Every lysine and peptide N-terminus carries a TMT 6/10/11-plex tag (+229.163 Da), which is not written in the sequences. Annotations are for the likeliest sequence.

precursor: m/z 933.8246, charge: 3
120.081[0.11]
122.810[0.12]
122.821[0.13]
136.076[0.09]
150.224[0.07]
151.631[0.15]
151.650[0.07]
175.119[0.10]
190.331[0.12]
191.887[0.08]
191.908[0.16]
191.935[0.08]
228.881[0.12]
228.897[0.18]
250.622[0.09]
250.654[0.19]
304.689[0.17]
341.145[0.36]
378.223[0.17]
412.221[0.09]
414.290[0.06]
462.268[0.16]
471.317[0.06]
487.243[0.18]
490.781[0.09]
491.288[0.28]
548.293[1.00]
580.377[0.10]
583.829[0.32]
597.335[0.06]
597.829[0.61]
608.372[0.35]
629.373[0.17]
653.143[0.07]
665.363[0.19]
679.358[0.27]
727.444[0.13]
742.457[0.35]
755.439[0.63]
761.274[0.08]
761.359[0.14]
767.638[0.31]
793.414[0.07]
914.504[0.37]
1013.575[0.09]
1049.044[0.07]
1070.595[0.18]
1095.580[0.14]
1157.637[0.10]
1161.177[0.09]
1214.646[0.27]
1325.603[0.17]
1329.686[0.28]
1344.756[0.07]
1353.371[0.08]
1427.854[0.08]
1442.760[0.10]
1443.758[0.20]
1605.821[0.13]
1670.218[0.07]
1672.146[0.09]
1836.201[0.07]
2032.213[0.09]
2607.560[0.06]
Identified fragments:
mz,ion
548.29,b9^2
755.44,b5
597.83,b10^2
914.50,y9
341.15,internal-PAGD
742.46,y7
608.37,b4
1329.69,y14
679.36,b11^2
1214.65,y13
1070.60,y11
304.69,b4^2
629.37,y6
378.22,b5^2
462.27,b7^2
1095.58,b9
1605.82,y16
727.44,a5
120.08,immonium F
580.38,a4
175.12,y1
1442.76,y15
1157.64,y12
1013.58,y10
490.78,b8^2
136.08,immonium Y
793.41,b13^2
471.32,b3
414.29,b2
Plausible peptides:
#1 IAGHFPAGDVYIDGSGVGDIGNAVIR (99%)
Modified residues: only the fixed ones; Monoisotopic mass: 2798.4554 Da; Precursor mass error: -1.2 ppm; Matched intensity: 60%; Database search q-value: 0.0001; Protein match: Ribonuclease J (rnj, A0AAX0K2T1); Organism: Lacticaseibacillus rhamnosus

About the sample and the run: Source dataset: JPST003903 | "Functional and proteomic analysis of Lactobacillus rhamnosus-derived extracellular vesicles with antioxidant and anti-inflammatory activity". The biological material was derived from Lacticaseibacillus rhamnosus. The sample: strain: BS-Pro-8 (KCTC 15876BP); material: bacterial vesicles (extracellular vesicles and cell-derived vesicles, pooled); method: TMT 6-plex, nano-LC C18, Orbitrap Exploris 480; tmt channels: extracellular vesicles and cell-derived vesicles. Protein digestion was performed with trypsin. Spectra were acquired by HCD fragmentation.